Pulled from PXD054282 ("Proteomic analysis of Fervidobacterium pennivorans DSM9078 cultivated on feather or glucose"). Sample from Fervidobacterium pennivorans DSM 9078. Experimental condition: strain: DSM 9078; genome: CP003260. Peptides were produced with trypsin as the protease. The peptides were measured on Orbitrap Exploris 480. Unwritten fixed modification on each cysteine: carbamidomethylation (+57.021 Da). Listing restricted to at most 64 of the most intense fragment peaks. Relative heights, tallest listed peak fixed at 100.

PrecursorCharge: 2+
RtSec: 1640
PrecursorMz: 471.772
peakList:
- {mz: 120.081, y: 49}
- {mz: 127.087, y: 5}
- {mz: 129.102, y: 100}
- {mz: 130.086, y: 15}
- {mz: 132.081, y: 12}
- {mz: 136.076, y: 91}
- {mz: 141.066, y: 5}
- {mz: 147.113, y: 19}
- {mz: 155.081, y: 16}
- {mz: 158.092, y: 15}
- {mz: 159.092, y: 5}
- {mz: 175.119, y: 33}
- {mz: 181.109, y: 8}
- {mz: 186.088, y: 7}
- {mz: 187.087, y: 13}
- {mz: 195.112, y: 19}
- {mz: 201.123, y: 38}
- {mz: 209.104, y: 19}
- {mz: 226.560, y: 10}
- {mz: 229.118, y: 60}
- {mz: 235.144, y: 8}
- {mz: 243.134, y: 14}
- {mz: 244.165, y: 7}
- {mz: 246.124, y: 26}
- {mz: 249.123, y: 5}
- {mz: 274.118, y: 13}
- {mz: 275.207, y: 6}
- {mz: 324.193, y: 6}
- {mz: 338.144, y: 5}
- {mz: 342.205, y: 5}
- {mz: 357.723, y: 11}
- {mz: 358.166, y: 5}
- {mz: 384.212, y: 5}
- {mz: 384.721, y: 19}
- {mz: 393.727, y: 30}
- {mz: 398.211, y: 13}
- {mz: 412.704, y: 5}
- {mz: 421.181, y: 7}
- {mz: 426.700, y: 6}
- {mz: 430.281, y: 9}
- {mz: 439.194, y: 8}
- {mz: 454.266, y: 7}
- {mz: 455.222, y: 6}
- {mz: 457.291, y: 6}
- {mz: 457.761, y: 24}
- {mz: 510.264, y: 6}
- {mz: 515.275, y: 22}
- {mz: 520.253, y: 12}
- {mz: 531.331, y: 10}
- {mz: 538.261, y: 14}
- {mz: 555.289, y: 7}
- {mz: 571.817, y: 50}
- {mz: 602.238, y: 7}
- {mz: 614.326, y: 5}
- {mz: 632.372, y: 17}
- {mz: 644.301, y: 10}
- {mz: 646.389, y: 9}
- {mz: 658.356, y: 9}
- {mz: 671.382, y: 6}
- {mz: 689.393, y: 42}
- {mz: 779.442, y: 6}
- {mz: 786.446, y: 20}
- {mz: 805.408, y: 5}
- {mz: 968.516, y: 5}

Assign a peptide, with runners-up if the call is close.
GVPGTTAAIR, 99%

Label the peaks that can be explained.
- 129.102: a2
- 158.092: y1-NH3
- 175.119: y1
- 384.721: y8-H2O++
- 393.727: y8++
- 430.281: y4
- 632.372: y6
- 671.382: y7-H2O
- 689.393: y7
- 786.446: y8

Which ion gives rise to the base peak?
m/z 129.102: a2, the first 2 residues (GV), charge 1+, minus CO.

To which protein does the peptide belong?
DUF3798 domain-containing protein (Ferpe_1690, H9UE05), residues 90 to 99.

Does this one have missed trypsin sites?
Zero missed sites.